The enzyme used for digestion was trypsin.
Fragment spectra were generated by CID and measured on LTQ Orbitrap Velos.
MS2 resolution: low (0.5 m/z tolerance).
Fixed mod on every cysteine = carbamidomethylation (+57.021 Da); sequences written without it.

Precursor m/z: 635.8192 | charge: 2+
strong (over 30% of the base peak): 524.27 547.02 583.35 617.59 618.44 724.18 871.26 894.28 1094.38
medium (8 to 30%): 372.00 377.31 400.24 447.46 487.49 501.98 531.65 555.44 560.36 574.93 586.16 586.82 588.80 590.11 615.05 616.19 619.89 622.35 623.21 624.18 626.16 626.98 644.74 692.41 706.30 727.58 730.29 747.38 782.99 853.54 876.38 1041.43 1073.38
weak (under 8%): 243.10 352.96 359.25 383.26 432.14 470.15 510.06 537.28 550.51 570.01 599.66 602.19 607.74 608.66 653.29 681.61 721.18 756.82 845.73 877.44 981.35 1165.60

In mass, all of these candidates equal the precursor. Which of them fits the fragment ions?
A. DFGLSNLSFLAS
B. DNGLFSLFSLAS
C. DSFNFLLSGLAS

B fits best. How many b and y ions match? 5 for A, 12 for B and 5 for C.

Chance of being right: 0.99
Fragment matches:
* 372.00 = a4
* 377.31 = y4
* 400.24 = b4
* 524.27 = y5
* 547.02 = b5
* 706.30 = y7-H2O
* 724.18 = y7
* 730.29 = b7-NH3
* 747.38 = b7
* 871.26 = y8
* 876.38 = b8-H2O
* 877.44 = b8-H2O 13C
* 894.28 = b8
* 981.35 = b9
* 1041.43 = y10
* 1094.38 = b10
* 1165.60 = b11